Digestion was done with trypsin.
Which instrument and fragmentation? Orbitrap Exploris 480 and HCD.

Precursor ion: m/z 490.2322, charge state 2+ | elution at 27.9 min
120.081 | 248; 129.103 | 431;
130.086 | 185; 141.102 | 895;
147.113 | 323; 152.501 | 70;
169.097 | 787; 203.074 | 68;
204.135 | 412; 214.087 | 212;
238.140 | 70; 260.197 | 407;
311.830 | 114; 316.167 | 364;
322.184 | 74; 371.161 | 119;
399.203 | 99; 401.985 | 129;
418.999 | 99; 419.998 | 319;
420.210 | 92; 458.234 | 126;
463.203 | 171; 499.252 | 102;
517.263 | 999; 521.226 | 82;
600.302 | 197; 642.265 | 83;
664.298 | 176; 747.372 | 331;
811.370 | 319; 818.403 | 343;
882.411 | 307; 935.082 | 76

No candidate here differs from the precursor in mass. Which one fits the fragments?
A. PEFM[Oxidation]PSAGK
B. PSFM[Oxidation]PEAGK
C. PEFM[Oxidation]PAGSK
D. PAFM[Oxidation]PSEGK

D, namely PAFM[Oxidation]PSEGK.

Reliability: 99%
Labelled peaks:
120.08	imm(F)
129.10	y1-18
130.09	y1-17
141.10	a2
147.11	y1
169.10	b2
204.14	y2
316.17	b3
399.20	b4-64
420.21	y4
458.23	precursor-64^2+
463.20	b4
499.25	y5-18
517.26	y5
600.30	y6-64
664.30	y6
747.37	y7-64
811.37	y7
818.40	y8-64
882.41	y8